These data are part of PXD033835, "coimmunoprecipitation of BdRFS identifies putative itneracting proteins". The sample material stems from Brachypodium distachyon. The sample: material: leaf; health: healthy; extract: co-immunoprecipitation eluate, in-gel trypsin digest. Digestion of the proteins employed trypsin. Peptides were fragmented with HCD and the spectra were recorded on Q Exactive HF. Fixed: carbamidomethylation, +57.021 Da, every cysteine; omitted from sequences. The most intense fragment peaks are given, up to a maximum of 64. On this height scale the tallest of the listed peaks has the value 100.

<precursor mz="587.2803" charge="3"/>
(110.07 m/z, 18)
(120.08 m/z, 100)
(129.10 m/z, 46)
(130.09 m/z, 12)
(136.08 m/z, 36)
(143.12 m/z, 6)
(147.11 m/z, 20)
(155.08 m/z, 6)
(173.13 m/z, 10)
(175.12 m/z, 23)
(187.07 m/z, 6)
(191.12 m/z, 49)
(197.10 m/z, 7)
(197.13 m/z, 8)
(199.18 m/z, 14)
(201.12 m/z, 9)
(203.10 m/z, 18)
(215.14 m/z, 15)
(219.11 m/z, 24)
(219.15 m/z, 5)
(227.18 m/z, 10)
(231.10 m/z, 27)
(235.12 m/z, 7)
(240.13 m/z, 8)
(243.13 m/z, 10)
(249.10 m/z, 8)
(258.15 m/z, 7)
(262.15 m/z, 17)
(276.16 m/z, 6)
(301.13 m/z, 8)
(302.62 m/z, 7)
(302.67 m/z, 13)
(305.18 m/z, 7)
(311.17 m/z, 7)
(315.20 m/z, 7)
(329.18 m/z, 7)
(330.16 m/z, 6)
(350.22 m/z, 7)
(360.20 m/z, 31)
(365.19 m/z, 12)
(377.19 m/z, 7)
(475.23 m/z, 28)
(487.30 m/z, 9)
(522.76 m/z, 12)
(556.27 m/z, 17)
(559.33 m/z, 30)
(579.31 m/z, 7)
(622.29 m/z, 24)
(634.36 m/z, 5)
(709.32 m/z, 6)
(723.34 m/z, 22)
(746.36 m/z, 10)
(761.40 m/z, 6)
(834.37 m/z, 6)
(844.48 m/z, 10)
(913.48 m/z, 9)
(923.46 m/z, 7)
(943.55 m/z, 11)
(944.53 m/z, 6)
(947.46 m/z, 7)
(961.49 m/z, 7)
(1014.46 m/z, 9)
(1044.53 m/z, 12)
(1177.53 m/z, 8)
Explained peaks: {"175.12": "y1", "360.20": "y3", "475.23": "y4", "622.29": "y5", "723.34": "y6", "1014.46": "y8", "1177.53": "y9", "219.11": "b2", "746.36": "b6", "834.37": "y7-NH3", "191.12": "a2", "187.07": "internal-DA", "301.13": "internal-HY", "365.19": "internal-VQH", "110.07": "imm H", "120.08": "imm F", "136.08": "imm Y"}
Peptide: AFVQHYYQTFDANR (near certain)
Theoretical neutral mass: 1758.8114 Da; Precursor error: +4.3 ppm; From protein: NTF2 domain-containing protein (LOC100846326, I1I8X8); Protein positions: 9-22; Protein's organism: Brachypodium distachyon; Observed mass: 1758.819 Da